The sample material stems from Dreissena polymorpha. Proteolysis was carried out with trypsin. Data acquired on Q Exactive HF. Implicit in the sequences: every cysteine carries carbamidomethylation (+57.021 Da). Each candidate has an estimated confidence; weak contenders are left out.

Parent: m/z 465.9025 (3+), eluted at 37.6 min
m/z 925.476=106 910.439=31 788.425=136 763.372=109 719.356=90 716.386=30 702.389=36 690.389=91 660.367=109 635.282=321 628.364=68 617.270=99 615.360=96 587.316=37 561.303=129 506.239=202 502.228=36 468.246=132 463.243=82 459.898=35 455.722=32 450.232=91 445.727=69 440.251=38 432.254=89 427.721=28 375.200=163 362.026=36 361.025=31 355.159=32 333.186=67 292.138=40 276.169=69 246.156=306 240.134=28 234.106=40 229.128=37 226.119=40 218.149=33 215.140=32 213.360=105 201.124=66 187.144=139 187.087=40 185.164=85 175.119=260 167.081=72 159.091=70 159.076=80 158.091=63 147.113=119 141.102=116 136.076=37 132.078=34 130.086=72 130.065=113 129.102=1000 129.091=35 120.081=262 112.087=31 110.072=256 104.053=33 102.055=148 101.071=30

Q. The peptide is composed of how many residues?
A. 11 residues in total.

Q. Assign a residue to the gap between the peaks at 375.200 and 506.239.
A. The match is methionine (M): gap 131.039, residue mass 131.040.

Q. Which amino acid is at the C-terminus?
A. R (arginine).

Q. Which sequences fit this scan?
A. EDKIFKEMEAR
How sure: near certain

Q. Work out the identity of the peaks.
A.
mz,ion
102.06,a1+
104.05,M immonium
112.09,R-NH3 immonium
120.08,F immonium
158.09,y1-NH3+
175.12,y1+
187.09,b3++
229.13,y2-NH3+
246.16,y2+
355.16,b3-H2O+
375.20,y3+
445.73,b7++
455.72,y7++
459.90,prec-H2O+++
468.25,b4-H2O+
506.24,y4+
617.27,y5-H2O+
635.28,y5+
763.37,y6+
910.44,y7+

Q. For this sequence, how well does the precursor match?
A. The theoretical m/z is 465.9027, which gives an error of -0.5 ppm.

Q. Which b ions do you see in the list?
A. b3 and b7.